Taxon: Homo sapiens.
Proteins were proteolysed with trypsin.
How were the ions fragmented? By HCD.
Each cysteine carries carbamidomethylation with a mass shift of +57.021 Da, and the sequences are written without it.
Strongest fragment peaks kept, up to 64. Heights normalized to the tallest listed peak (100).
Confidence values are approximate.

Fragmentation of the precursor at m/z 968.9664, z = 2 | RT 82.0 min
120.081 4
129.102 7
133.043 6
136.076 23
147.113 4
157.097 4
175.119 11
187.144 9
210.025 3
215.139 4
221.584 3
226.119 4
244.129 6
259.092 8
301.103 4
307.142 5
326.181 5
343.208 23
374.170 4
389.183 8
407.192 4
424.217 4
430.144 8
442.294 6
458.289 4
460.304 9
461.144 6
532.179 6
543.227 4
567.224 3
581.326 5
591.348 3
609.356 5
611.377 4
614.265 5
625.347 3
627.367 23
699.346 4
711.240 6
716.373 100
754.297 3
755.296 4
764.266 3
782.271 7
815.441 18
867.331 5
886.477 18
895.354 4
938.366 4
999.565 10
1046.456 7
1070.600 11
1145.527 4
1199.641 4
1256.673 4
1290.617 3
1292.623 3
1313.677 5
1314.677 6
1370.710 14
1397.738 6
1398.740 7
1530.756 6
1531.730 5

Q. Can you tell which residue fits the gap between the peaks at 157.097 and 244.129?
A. With a residue mass of 87.032, serine (S) matches the gap of 87.032.

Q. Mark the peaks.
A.
  175.119 y1
  343.208 y3
  716.373 y6
  815.441 y7
  886.477 y8
  999.565 y9
  1070.600 y10
  1199.641 y11
  1256.673 y12
  1313.677 y13
  1370.710 y14
  157.097 b1
  244.129 b2
  407.192 b3
  567.224 b4
  867.331 b8
  938.366 b9
  326.181 y3-NH3
  699.346 y6-NH3
  226.119 b2-H2O
  389.183 b3-H2O
  129.102 a1
  374.170 PFE internal
  120.081 F immonium
  133.043 C(cam) immonium
  136.076 Y immonium
  1314.677 y13 M+1

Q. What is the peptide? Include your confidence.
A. (carb)-LSYCGGGEALAVPFEPAR (confident, 99%)

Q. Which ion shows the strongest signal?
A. m/z 716.373 is labelled y6, which refers to the last 6 residues (PFEPAR), charge 1+.

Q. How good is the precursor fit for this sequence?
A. Expected m/z 968.9647; deviation +1.7 ppm.